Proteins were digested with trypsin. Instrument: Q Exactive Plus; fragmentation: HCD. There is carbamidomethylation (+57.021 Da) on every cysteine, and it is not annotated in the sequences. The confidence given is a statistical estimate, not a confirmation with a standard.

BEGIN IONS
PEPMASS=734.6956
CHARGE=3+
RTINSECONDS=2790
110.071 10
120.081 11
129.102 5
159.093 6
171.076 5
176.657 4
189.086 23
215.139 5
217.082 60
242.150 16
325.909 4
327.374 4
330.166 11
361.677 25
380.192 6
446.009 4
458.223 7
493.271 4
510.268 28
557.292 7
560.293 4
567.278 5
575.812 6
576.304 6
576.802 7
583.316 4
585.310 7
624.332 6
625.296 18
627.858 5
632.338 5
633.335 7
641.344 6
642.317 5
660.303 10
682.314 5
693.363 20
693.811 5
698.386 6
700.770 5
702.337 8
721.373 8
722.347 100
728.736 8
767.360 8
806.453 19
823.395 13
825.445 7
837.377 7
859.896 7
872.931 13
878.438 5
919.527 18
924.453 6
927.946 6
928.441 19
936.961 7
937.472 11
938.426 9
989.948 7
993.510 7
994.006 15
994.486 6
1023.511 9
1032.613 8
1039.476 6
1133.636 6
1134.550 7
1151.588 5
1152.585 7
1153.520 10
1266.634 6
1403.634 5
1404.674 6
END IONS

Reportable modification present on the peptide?
Yep: deamidation on N15.

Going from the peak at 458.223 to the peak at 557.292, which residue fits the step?
The interval measures 99.069 and matches valine (V), residue mass 99.068.

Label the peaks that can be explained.
| m/z | ion |
|---|---|
| 510.268 | y4 |
| 625.296 | y5 |
| 722.347 | y6 |
| 361.677 | y6²⁺ |
| 837.377 | y7 |
| 938.426 | y8 |
| 1039.476 | y9 |
| 1153.520 | y10 |
| 1403.634 | y12 |
| 702.337 | y12²⁺ |
| 823.395 | y14²⁺ |
| 872.931 | y15²⁺ |
| 936.961 | y16²⁺ |
| 993.510 | y17²⁺ |
| 217.082 | b2 |
| 330.166 | b3 |
| 458.223 | b4 |
| 557.292 | b5 |
| 693.811 | y12-NH3²⁺ |
| 927.946 | y16-H2O²⁺ |
| 928.441 | y16-NH3²⁺ |
| 189.086 | a2 |
| 242.150 | internal IQ |
| 380.192 | internal LEH |
| 110.071 | Imm-H |
| 120.081 | Imm-F |
| 994.006 | y17²⁺ M+1 |

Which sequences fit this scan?
SEIQVLEHLNTTDPN(deam)STFR
Certainty: confident

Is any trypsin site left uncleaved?
No site was missed.

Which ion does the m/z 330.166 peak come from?
The signal at m/z 330.166 corresponds to b3, namely the first 3 residues (SEI), charge 1+.

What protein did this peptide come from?
Dual specificity protein kinase CLK1 (CLK1, P49759), residues 205 to 223.